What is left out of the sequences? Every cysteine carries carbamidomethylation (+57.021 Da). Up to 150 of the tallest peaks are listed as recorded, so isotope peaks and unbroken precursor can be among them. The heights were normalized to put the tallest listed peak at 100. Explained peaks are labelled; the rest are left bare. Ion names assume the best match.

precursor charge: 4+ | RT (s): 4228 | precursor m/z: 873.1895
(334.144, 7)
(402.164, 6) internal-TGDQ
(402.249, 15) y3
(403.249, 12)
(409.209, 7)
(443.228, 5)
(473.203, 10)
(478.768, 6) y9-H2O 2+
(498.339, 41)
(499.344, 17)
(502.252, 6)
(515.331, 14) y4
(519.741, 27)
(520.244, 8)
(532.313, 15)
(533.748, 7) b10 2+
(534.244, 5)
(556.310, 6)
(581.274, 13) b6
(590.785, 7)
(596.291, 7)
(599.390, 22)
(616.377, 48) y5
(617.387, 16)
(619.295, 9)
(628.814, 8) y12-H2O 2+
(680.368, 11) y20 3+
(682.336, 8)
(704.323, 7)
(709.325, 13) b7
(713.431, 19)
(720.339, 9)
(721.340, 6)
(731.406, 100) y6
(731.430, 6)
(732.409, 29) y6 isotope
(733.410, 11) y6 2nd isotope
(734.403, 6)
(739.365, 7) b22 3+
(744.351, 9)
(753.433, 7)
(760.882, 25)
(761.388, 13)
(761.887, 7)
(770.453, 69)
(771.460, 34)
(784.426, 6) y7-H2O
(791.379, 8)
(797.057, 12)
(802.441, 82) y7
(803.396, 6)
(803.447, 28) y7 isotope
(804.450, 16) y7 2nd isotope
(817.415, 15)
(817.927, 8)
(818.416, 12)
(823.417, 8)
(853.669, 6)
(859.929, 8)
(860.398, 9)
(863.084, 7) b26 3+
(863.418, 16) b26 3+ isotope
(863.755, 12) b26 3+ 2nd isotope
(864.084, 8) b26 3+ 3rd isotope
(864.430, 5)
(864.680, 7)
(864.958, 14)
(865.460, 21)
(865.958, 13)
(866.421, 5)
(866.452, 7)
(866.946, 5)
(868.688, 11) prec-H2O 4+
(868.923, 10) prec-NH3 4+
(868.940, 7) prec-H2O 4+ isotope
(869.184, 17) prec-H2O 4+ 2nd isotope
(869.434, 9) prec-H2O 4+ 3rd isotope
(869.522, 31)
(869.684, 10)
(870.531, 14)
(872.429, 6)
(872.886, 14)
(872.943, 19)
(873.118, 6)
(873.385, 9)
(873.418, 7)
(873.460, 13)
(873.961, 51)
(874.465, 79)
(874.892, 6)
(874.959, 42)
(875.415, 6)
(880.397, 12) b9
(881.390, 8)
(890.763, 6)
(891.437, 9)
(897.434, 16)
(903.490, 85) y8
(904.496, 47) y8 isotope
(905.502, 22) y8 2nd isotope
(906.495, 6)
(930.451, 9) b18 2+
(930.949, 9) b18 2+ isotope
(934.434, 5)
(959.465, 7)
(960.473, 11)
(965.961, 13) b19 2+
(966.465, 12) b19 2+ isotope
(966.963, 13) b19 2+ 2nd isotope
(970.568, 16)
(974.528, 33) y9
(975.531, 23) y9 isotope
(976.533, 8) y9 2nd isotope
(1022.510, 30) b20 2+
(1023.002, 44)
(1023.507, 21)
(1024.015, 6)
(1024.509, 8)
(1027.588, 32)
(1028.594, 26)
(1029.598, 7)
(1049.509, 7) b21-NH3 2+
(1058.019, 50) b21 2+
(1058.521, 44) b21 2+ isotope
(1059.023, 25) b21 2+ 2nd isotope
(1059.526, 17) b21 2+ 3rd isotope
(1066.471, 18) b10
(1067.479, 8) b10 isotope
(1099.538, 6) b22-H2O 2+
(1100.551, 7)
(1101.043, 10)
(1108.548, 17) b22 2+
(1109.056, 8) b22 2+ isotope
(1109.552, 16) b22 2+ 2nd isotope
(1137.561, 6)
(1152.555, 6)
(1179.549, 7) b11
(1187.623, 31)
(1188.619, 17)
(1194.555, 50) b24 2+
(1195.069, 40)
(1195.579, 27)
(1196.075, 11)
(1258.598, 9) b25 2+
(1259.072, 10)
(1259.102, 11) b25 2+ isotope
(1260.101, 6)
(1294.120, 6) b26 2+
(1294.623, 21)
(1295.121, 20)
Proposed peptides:
- AGSDIHQNGWLGQSAVHTAIATGDQATADTLLNR (99%)
Formula: C147H233N47O52
Monoisotopic mass: 3488.7033 Da
Precursor error: +7.3 ppm
Intensity explained: 45%
Bond coverage: 19 of 33
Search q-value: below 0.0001
Observed mass: 3488.729 Da

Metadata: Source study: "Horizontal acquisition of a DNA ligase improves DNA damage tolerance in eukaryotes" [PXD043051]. Organism(s): Adineta vaga. Sample details: material: whole animal soluble protein extract. Protease for the digest: trypsin. Acquisition instrument: timsTOF Pro.